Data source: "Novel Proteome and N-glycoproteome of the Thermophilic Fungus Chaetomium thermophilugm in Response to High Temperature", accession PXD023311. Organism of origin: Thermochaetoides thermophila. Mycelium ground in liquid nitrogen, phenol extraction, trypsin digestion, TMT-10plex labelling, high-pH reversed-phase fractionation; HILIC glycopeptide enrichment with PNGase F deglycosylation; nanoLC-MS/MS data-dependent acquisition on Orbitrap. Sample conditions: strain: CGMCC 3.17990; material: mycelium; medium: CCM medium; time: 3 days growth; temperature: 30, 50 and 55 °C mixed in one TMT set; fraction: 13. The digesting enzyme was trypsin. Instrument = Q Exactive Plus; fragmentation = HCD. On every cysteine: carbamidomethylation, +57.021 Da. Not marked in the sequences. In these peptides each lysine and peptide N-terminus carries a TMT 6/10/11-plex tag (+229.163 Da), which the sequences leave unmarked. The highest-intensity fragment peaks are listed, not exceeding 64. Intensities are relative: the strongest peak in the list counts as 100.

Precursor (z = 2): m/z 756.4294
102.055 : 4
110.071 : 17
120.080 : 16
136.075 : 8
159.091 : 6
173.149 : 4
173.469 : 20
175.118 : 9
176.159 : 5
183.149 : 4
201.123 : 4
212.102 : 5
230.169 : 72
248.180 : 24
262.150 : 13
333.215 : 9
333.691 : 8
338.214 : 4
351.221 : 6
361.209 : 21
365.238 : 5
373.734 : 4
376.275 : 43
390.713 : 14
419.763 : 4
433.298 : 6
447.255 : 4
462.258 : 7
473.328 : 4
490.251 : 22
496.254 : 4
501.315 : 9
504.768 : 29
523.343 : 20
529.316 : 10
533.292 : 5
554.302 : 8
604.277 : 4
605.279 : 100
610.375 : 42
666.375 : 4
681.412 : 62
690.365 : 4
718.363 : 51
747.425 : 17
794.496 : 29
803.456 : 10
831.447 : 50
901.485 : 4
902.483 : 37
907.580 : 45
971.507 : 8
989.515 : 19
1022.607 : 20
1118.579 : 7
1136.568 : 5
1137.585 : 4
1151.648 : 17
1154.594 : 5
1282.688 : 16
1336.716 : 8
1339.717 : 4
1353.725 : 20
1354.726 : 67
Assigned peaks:
| m/z | ion |
|---|---|
| 102.055 | Imm-E |
| 120.080 | Imm-F |
| 230.169 | whole tag |
| 333.215 | a1+ |
| 361.209 | b1+ |
| 376.275 | y1+ |
| 462.258 | a2+ |
| 490.251 | b2+ |
| 523.343 | y2+ |
| 605.279 | b3+ |
| 610.375 | y3+ |
| 681.412 | y4+ |
| 690.365 | a4+ |
| 718.363 | b4+ |
| 747.425 | precursor-H2O++ |
| 794.496 | y5+ |
| 803.456 | a5+ |
| 831.447 | b5+ |
| 902.483 | b6+ |
| 907.580 | y6+ |
| 971.507 | b7-H2O+ |
| 989.515 | b7+ |
| 1022.607 | y7+ |
| 1118.579 | b8-H2O+ |
| 1151.648 | y8+ |
Proposed sequence: MEDLIASFK (0.99)
PTMs: only the fixed ones
Chemical formula: C63[13C]8H116N12[15N]2O19S
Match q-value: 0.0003
Neutral mass: 1510.844 Da